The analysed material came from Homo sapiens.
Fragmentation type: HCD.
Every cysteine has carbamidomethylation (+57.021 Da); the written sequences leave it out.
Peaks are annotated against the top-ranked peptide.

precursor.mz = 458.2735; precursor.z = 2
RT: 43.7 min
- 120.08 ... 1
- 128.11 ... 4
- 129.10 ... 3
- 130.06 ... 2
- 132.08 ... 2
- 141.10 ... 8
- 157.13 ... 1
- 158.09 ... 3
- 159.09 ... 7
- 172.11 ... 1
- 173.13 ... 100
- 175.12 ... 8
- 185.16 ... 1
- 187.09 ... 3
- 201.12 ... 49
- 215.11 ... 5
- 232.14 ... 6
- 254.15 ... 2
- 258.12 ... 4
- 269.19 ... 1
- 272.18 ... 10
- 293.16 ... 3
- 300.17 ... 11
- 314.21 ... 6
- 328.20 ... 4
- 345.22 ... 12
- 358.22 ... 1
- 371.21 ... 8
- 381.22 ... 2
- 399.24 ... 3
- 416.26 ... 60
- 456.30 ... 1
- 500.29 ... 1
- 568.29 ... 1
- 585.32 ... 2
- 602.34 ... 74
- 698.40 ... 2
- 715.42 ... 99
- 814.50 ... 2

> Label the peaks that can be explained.
y1 +R 175.12; y2 +G 232.14; y3 +I 345.22; y4 +A 416.26; y5 +W 602.34; y6 +L 715.42; y6^2 358.22; y7 +V 814.50; b2 +TV 201.12; b3 +L 314.21; b4 +W 500.29; y1-NH3 158.09; y2-NH3 215.11; y3-NH3 328.20; y4-NH3 399.24; y5-NH3 585.32; y5-NH3^2 293.16; y6-NH3 698.40; a2 173.13; internal WA 258.12; internal LW-CO 272.18; internal LW 300.17; internal LWA 371.21; imm(W) 159.09

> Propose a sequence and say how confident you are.
TVLWAIGR - 0.99

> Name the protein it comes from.
Thioredoxin reductase 2, mitochondrial (TXNRD2, Q9NNW7), residues 311 to 318.